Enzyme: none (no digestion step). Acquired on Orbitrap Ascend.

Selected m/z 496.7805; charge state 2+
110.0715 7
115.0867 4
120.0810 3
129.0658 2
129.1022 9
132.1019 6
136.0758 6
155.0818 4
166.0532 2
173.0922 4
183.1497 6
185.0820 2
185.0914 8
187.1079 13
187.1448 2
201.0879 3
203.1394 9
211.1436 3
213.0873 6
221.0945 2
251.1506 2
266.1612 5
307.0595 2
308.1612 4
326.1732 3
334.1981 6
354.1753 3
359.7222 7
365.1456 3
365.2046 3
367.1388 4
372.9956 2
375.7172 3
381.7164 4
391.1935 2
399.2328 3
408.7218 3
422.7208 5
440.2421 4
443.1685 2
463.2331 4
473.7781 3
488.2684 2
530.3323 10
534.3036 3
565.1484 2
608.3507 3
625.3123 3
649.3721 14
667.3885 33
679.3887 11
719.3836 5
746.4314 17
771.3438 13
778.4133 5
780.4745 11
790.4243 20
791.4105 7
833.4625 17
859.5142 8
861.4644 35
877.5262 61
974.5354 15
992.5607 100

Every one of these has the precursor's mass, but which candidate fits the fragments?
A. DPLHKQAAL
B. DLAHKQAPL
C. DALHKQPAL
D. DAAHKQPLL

DPLHKQAAL, choice A. Series b and y, matched ions: 13 for A, 3 for B, 5 for C and 3 for D.

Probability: 0.99
Marked peaks:
m/z 110.0715: imm(H)
m/z 132.1019: y_1
m/z 183.1497: int PL-CO
m/z 185.0914: a_2
m/z 203.1394: y_2
m/z 211.1436: int PL
m/z 213.0873: b_2
m/z 251.1506: int LH
m/z 266.1612: int HK
m/z 308.1612: b_3-H2O
m/z 326.1732: b_3
m/z 334.1981: y_6^2+
m/z 399.2328: int KQAA
m/z 422.7208: b_8-NH3^2+
m/z 463.2331: b_4
m/z 488.2684: precursor-NH3^2+
m/z 530.3323: y_5
m/z 667.3885: y_6
m/z 719.3836: b_6
m/z 780.4745: y_7
m/z 790.4243: b_7
m/z 833.4625: a_8
m/z 861.4644: b_8
m/z 877.5262: y_8
m/z 992.5607: precursor